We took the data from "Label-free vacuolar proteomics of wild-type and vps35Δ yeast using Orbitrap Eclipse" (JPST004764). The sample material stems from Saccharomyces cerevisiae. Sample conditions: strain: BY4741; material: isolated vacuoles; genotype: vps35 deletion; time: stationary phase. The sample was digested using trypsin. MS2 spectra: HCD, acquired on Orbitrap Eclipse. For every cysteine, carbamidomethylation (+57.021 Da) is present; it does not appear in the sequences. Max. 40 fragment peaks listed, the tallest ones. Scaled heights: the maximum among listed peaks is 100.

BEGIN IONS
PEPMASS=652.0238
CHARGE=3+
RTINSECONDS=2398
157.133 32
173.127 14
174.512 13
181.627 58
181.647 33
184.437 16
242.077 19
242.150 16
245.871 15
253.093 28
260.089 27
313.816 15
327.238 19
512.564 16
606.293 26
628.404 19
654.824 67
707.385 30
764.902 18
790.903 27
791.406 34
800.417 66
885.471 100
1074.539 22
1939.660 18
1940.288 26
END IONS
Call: ALGIADGERESQVPISALK (confidence 90%)
Modified residues: none; Formula: C84H144N24O29; Share of listed intensity explained: 49%; Cleavages seen: 6 of 18; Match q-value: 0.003; Protein match: Chromatin structure-remodeling complex subunit RSC9 (RSC9, Q03124); Position in protein: 478-496; Observed mass: 1953.050 Da; Residues whose order the peaks leave open: A1-L2, G7-V13, P14-K19
Annotated peaks:
mz,ion
628.40,y6
707.39,y13++
764.90,y14++
800.42,y15++
885.47,y17++
242.15,b3
791.41,y15-H2O++
654.82,b13-H2O++
157.13,a2